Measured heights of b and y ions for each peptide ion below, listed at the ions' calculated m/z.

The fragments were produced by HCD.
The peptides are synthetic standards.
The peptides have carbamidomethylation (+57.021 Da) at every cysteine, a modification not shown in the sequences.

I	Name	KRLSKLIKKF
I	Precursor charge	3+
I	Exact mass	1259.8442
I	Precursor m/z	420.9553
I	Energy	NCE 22
No. | M/Z | Height % | Annotation
---: | ---: | ---: | ---:
1 | 548.390 | 100 | b9++
2 | 363.753 | 57 | b6++
3 | 307.211 | 50 | b5++
4 | 324.726 | 45 | y5++
5 | 484.342 | 45 | b8++
6 | 166.086 | 42 | y1
7 | 535.360 | 36 | y4
8 | 613.414 | 31 | b5
9 | 420.295 | 27 | b7++
10 | 648.444 | 24 | y5
11 | 422.276 | 20 | y3
12 | 294.181 | 19 | y2
13 | 839.583 | 7 | b7
14 | 268.184 | 6 | y4++
15 | 388.773 | 3 | y6++
16 | 488.831 | 3 | y8++
17 | 566.882 | 3 | y9++
18 | 726.498 | 3 | b6
19 | 967.677 | 3 | b8

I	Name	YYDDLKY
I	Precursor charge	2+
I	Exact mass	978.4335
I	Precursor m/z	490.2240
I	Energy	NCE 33
No. | M/Z | Height % | Annotation
---: | ---: | ---: | ---:
1 | 310.176 | 100 | y2
2 | 653.314 | 81 | y5
3 | 182.081 | 60 | y1
4 | 816.377 | 52 | y6
5 | 423.260 | 37 | y3
6 | 538.287 | 18 | y4
7 | 327.134 | 17 | b2
8 | 557.188 | 17 | b4
9 | 442.161 | 7 | b3
10 | 798.367 | 5 | b6

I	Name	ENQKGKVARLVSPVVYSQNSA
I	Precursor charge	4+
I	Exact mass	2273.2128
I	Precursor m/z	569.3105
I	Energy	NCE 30
No. | M/Z | Height % | Annotation
---: | ---: | ---: | ---:
1 | 753.941 | 100 | b14++
2 | 803.475 | 79 | b15++
3 | 655.881 | 37 | b12++
4 | 177.087 | 24 | y2
5 | 469.940 | 13 | b13+++
6 | 885.007 | 13 | b16++
7 | 535.986 | 10 | b15+++
8 | 502.963 | 9 | b14+++
9 | 612.365 | 6 | b11++
10 | 619.351 | 5 | b17+++
11 | 704.407 | 5 | b13++
12 | 291.130 | 4 | y3
13 | 437.589 | 4 | b12+++
14 | 590.340 | 3 | b16+++
15 | 928.523 | 3 | b17++
16 | 992.552 | 3 | b18++
17 | 372.151 | 2 | b3
18 | 506.221 | 2 | y5
19 | 662.037 | 2 | b18+++
20 | 669.284 | 2 | y6
21 | 685.363 | 2 | b6
22 | 700.052 | 1 | b19+++

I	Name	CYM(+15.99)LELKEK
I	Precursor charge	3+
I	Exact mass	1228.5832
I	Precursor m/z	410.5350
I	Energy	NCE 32
No. | M/Z | Height % | Annotation
---: | ---: | ---: | ---:
1 | 471.137 | 100 | b3
2 | 517.334 | 96 | y4
3 | 646.377 | 90 | y5
4 | 404.250 | 81 | y3
5 | 276.155 | 70 | y2
6 | 759.461 | 63 | y6
7 | 324.101 | 48 | b2
8 | 147.113 | 47 | y1
9 | 259.171 | 47 | y4++
10 | 453.752 | 35 | y7++
11 | 380.234 | 28 | y6++
12 | 535.284 | 14 | y8++
13 | 584.221 | 12 | b4
14 | 906.496 | 7 | y7
15 | 202.629 | 5 | y3++
16 | 713.263 | 5 | b5
17 | 323.692 | 4 | y5++

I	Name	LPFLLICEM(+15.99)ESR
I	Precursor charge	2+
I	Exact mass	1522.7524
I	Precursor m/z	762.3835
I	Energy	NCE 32
No. | M/Z | Height % | Annotation
---: | ---: | ---: | ---:
1 | 358.213 | 100 | b3
2 | 940.386 | 73 | y7
3 | 1053.470 | 65 | y8
4 | 471.297 | 55 | b4
5 | 827.302 | 54 | y6
6 | 211.144 | 39 | b2
7 | 1166.554 | 37 | y9
8 | 1313.623 | 29 | y10
9 | 705.841 | 25 | y11++
10 | 584.381 | 21 | b5
11 | 262.151 | 14 | y2
12 | 667.272 | 11 | y5
13 | 175.119 | 8 | y1
14 | 538.229 | 6 | y4
15 | 697.465 | 6 | b6
16 | 1410.676 | 5 | y11
17 | 470.697 | 4 | y7++
18 | 391.194 | 3 | y3

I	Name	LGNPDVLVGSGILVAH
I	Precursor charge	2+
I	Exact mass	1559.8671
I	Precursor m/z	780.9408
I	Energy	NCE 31
No. | M/Z | Height % | Annotation
---: | ---: | ---: | ---:
1 | 753.425 | 100 | y8
2 | 852.494 | 65 | y9
3 | 156.077 | 60 | y1
4 | 227.114 | 54 | y2
5 | 965.578 | 54 | y10
6 | 285.156 | 43 | b3
7 | 326.182 | 30 | y3
8 | 596.304 | 26 | b6
9 | 439.266 | 23 | y4
10 | 638.867 | 22 | y13++
11 | 1276.726 | 21 | y13
12 | 696.404 | 17 | y7
13 | 609.372 | 16 | y6
14 | 497.235 | 15 | b5
15 | 171.113 | 14 | b2
16 | 1064.646 | 14 | y11
17 | 709.388 | 12 | b7
18 | 808.456 | 6 | b8
19 | 1179.673 | 6 | y12
20 | 382.208 | 3 | b4
21 | 1009.531 | 2 | b11
22 | 865.478 | 1 | b9